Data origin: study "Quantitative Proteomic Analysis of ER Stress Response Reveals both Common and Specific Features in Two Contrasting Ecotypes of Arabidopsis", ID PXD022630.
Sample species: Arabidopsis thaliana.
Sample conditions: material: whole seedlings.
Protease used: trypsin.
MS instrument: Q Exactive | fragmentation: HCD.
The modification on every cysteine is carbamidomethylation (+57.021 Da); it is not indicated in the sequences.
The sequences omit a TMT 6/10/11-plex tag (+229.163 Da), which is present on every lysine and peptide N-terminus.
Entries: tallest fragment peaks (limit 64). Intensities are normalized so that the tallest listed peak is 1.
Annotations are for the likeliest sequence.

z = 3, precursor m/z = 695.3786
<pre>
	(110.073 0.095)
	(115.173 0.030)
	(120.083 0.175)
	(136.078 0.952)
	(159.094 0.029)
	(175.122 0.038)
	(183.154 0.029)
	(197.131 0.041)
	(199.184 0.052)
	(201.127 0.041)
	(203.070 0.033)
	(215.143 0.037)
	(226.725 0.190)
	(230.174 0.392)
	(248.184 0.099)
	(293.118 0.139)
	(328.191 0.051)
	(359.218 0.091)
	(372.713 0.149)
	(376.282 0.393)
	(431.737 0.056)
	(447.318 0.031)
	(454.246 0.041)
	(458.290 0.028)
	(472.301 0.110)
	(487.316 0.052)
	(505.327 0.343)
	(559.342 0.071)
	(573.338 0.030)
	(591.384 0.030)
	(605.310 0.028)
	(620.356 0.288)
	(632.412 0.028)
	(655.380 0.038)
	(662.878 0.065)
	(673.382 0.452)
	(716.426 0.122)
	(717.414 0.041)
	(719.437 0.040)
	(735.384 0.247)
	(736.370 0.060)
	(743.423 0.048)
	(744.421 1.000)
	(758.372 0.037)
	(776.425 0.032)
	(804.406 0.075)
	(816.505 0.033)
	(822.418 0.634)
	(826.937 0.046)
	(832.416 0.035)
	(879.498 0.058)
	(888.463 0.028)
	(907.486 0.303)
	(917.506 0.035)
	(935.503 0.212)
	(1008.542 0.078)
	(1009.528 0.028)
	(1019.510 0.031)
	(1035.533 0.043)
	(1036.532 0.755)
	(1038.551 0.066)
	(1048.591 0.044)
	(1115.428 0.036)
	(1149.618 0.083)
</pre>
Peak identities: y1 at 376.282, y2 at 505.327, y3 at 620.356, y4 at 735.384, y5 at 822.418, y6 at 935.503, y7 at 1048.591, b1 at 359.218, b2 at 472.301, b3 at 559.342, b4 at 673.382, b5 at 744.421, b6 at 907.486, b7 at 1036.532, b8 at 1149.618, y2-18 at 487.316, y5-18 at 804.406, b7-17 at 1019.510, a5 at 716.426, a6 at 879.498, a7 at 1008.542, IS internal at 201.127, SD internal at 203.070, YE internal at 293.118, imm. Y at 136.078, tag ion at 230.174
Leading candidate: EISNAYEILSDDEK - 0.99
Modifications: only the fixed ones | Chemical formula: C85[13C]8H148N18[15N]2O33 | Monoisotopic mass: 2083.0727 Da | Matched intensity: 78% | Bonds covered: 13 of 13 | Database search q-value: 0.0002 | Precursor neutral mass: 2083.114 Da